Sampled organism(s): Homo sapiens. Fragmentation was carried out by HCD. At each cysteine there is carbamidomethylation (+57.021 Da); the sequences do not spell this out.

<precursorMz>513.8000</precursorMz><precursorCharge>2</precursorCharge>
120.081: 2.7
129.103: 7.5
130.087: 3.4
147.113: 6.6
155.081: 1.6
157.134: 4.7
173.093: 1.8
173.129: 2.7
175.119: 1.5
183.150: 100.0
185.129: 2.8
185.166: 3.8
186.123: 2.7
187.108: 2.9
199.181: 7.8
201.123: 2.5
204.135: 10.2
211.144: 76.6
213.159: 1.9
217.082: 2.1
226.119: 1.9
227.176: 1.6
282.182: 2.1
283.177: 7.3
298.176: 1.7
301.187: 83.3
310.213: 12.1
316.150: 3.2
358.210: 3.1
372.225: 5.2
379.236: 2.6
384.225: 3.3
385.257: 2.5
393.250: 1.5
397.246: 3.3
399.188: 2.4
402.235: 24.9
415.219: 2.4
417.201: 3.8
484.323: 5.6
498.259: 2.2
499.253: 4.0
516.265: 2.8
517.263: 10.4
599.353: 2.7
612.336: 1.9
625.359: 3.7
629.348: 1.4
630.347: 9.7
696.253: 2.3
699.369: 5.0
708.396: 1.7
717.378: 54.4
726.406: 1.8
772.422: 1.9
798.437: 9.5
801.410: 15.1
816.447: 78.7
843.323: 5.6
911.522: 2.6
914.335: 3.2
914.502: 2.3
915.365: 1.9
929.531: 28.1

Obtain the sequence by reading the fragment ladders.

The precursor at m/z 513.8000, charge 2+, has a neutral mass of 1025.585 Da.

y ions, from the C-terminus, starting at water plus a proton (19.018):
y1 147.113: +128.095 = K
y2 204.135: +57.022 = G
y3 301.187: +97.052 = P
y4 402.235: +101.048 = T
y5 517.263: +115.028 = D
y6 630.347: +113.084 = L/I
y7 717.378: +87.031 = S
y8 816.447: +99.069 = V
y9 929.531: +113.084 = L/I
Step from the final y ion to the whole peptide (MH+): 97.06 = P

Reading from the N-terminal end, the b series starts at a proton (1.007):
b2 211.144: +210.137 = maybe L/I + P; order not shown
b3 310.213: +99.069 = V
b4 397.246: +87.033 = S
b6 625.359: +228.113 = maybe D + L/I, or E + V, or M + P; order not shown
b7 726.406: +101.047 = T
From the final b ion to the whole peptide (MH+ minus water): 282.18 = residues not identified by this step

The peptide that matches is PLVSLDTPGK, with a calculated mass of 1025.576 Da. The ladders do not distinguish L from I.

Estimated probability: 90%
Explained peaks:
- 183.15: a2
- 301.19: y3
- 816.45: y8
- 211.14: b2
- 717.38: y7
- 929.53: y9
- 402.24: y4
- 310.21: b3
- 517.26: y5
- 204.14: y2
- 630.35: y6
- 798.44: y8-H2O
- 129.10: y1-H2O
- 283.18: y3-H2O
- 147.11: y1
- 699.37: y7-H2O
- 499.25: y5-H2O
- 185.17: internal-LV-CO
- 417.20: internal-SLDT
- 625.36: b6
- 130.09: y1-NH3
- 384.23: y4-H2O
- 397.25: b4
- 316.15: internal-SLD
- 187.11: y2-NH3
- 186.12: y2-H2O
- 173.13: internal-SL-CO
- 911.52: y9-H2O
- 379.24: b4-H2O
- 201.12: internal-SL
- 415.22: internal-VSLD
- 217.08: internal-DT
- 612.34: y6-H2O
- 213.16: internal-LV
- 726.41: b7
- 708.40: b7-H2O
- 155.08: internal-PG